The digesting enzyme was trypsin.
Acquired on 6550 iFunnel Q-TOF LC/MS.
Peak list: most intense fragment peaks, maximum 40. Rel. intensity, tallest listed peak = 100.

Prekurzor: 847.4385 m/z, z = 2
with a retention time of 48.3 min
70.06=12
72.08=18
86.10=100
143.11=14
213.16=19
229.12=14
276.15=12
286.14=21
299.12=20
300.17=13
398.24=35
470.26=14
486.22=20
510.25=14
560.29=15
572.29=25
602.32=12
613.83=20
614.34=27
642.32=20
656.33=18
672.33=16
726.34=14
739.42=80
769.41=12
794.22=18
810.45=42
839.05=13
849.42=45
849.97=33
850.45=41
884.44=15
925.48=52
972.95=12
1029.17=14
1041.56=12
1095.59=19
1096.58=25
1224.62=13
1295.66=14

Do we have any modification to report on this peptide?
No, there is none to report.

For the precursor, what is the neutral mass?
The expression (m/z − 1.00728) × 2 evaluates to 1692.862 Da.

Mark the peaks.
398.24 [y4]; 739.42 [y7]; 810.45 [y8]; 925.48 [y9]; 1095.59 [y11]; 1224.62 [y12]; 1295.66 [y13]; 470.26 [b5]; 656.33 [b7]; 769.41 [b8]; 884.44 [b9]; 229.12 [int(ID)]; 286.14 [int(GID)]; 70.06 [immonium P]; 86.10 [immonium L/I]; 1096.58 [y11 isotope]

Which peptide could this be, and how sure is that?
LGIDAEGLDAPPFPGPK
Confidence: almost certain, 99%
Competing matches: -

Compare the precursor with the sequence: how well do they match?
The theoretical m/z is 847.4434, which gives an error of -5.8 ppm.